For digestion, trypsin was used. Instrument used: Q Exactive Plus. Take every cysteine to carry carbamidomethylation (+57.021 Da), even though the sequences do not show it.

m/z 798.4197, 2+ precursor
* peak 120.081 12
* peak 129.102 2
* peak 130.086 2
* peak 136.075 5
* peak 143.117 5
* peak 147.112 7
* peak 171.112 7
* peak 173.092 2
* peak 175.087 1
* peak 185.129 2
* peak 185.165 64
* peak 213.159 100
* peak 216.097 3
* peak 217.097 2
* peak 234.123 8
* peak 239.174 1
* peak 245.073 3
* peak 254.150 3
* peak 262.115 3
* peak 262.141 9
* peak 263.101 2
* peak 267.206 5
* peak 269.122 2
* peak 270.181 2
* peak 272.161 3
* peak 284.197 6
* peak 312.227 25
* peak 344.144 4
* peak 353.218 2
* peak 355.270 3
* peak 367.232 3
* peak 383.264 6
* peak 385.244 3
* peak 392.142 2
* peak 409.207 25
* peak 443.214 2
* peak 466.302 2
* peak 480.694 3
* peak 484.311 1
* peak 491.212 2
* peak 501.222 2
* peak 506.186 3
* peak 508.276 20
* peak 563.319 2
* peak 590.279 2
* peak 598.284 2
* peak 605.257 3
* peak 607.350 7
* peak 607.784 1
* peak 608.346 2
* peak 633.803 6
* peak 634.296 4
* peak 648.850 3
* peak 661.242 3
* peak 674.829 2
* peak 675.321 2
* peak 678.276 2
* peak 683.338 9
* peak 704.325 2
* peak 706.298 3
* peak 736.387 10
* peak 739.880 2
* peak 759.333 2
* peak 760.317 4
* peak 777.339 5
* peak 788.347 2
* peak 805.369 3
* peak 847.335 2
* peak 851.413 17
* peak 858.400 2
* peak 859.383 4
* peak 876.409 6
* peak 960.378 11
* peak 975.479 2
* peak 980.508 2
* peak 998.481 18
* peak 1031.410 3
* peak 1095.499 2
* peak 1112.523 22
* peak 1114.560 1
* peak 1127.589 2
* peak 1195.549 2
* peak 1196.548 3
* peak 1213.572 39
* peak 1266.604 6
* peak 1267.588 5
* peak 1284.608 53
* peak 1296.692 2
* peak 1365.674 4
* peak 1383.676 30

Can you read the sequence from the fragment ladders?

Given a precursor m/z of 798.4197 and a charge of 2+, the neutral mass equals 1594.825 Da.

y series (read from the C-terminus; start 19.018, water plus a proton):
y1 147.112: +128.094 = K
y2 262.141: +115.029 = D
y3 409.207: +147.066 = F
y4 508.276: +99.069 = V
y6 736.387: +228.111 = a gap that may be D + L/I, or E + V, or M + P (this step gives no order)
y7 851.413: +115.026 = D
y8 998.481: +147.068 = F
y9 1112.523: +114.042 = N
y10 1213.572: +101.049 = T
y11 1284.608: +71.036 = A
y12 1383.676: +99.068 = V
From the final y ion to the whole peptide (MH+): 212.16 = a gap that may be L/I + V (this step gives no order)

b ladder, starting at 1.007 for a proton, read from the N-terminus:
b2 213.159: +212.152 = a gap that may be L/I + V (this step gives no order)
b3 312.227: +99.068 = V
b4 383.264: +71.037 = A
b5 484.311: +101.047 = T

These steps get as far as {212.152}VATNFD{228.111}VFDK, leaving the gaps open.

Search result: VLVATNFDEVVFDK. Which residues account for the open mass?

212.152 = VL (calculated 212.152)
228.111 = EV (calculated 228.111)
Peptide mass: 1594.824 Da (calculated).

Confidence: very high
Explained peaks:
120.081: immonium F
129.102: y1-18
130.086: y1-17
143.117: internal VA-28
147.112: y1
171.112: internal VA
173.092: internal AT
185.165: a2
213.159: b2
216.097: internal TN
254.150: internal VAT-18
262.141: y2
263.101: internal FD
272.161: internal VAT
284.197: internal LVA
312.227: b3
344.144: internal DEV
355.270: a4
383.264: b4
385.244: internal LVAT
392.142: internal FDE
409.207: y3
443.214: internal DEVV
466.302: b5-18
484.311: b5
491.212: internal FDEV
506.186: internal NFDE
508.276: y4
598.284: y10-18^2
633.803: y11-18^2
634.296: y11-17^2
683.338: y12-18^2
736.387: y6
739.880: y13-18^2
851.413: y7
998.481: y8
1095.499: y9-17
1112.523: y9
1196.548: y10-17
1213.572: y10
1266.604: y11-18
1267.588: y11-17
1284.608: y11
1365.674: y12-18
1383.676: y12